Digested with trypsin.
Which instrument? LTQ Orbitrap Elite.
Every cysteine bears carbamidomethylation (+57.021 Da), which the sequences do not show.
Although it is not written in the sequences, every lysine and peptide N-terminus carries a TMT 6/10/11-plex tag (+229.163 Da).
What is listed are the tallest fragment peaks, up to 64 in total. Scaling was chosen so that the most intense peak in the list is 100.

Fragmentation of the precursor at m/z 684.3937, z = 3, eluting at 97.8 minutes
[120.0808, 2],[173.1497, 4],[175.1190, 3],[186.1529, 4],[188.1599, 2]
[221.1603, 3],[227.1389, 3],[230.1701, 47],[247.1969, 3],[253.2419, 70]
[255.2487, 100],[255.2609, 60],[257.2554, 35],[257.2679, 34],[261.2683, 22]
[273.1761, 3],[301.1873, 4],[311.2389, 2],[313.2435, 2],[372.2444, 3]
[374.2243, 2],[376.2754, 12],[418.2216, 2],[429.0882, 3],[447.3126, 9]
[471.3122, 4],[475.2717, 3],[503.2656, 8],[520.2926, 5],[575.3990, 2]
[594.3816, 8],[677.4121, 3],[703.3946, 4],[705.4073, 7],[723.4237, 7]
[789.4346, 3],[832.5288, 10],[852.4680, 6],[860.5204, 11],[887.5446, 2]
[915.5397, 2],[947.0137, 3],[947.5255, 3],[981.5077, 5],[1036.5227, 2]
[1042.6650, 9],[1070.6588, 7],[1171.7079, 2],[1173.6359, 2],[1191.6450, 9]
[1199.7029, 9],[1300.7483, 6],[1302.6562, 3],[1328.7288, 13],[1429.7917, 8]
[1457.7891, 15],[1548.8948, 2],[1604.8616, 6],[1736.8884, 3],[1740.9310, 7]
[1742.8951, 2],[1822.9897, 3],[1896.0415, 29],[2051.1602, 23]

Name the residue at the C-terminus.
That is lysine (K).

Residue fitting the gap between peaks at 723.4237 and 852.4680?
The gap comes to 129.0443. The residue that fits is glutamate (E), residue mass 129.0426.

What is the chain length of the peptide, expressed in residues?
Residues: 12.

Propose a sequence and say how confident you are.
#1 GSEKPLEEEFAK 99%

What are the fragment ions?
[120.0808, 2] [immonium F],[173.1497, 4] [unassigned],[175.1190, 3] [unassigned],[186.1529, 4] [unassigned],[188.1599, 2] [unassigned]
[221.1603, 3] [unassigned],[227.1389, 3] [unassigned],[230.1701, 47] [cleaved tag],[247.1969, 3] [unassigned],[253.2419, 70] [unassigned]
[255.2487, 100] [unassigned],[255.2609, 60] [unassigned],[257.2554, 35] [unassigned],[257.2679, 34] [unassigned],[261.2683, 22] [unassigned]
[273.1761, 3] [unassigned],[301.1873, 4] [unassigned],[311.2389, 2] [unassigned],[313.2435, 2] [unassigned],[372.2444, 3] [unassigned]
[374.2243, 2] [b(2)],[376.2754, 12] [y(1)],[418.2216, 2] [y(5)-NH3²⁺],[429.0882, 3] [unassigned],[447.3126, 9] [y(2)]
[471.3122, 4] [unassigned],[475.2717, 3] [a(3)],[503.2656, 8] [b(3)],[520.2926, 5] [unassigned],[575.3990, 2] [unassigned]
[594.3816, 8] [y(3)],[677.4121, 3] [unassigned],[703.3946, 4] [unassigned],[705.4073, 7] [y(4)-H2O],[723.4237, 7] [y(4)]
[789.4346, 3] [unassigned],[832.5288, 10] [a(4)],[852.4680, 6] [y(5)],[860.5204, 11] [b(4)],[887.5446, 2] [unassigned]
[915.5397, 2] [unassigned],[947.0137, 3] [unassigned],[947.5255, 3] [unassigned],[981.5077, 5] [y(6)],[1036.5227, 2] [unassigned]
[1042.6650, 9] [a(6)],[1070.6588, 7] [b(6)],[1171.7079, 2] [a(7)],[1173.6359, 2] [y(8)-H2O],[1191.6450, 9] [y(8)]
[1199.7029, 9] [b(7)],[1300.7483, 6] [unassigned],[1302.6562, 3] [unassigned],[1328.7288, 13] [unassigned],[1429.7917, 8] [a(9)]
[1457.7891, 15] [b(9)],[1548.8948, 2] [y(9)],[1604.8616, 6] [b(10)],[1736.8884, 3] [unassigned],[1740.9310, 7] [unassigned]
[1742.8951, 2] [unassigned],[1822.9897, 3] [unassigned],[1896.0415, 29] [unassigned],[2051.1602, 23] [parent]